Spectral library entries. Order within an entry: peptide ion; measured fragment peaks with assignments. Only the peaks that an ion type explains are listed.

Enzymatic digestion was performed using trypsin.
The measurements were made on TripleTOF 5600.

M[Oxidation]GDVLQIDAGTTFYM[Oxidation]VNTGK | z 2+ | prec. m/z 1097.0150
320.093|14 = b3
504.247|12 = a5
518.288|12 = y5
532.253|48 = b5
755.379|17 = b7-H2O
773.378|62 = b7
959.433|50 = b9
975.460|25 = y8
1065.008|60 = prec-CH4SO²⁺
1088.500|40 = prec-NH3²⁺
1177.545|19 = y10
1234.592|100 = y11
1305.601|50 = y12
1420.626|99 = y13
1533.729|83 = y14
1643.769|19 = y15-H2O
1774.885|74 = y16
Estimated probability: 0.99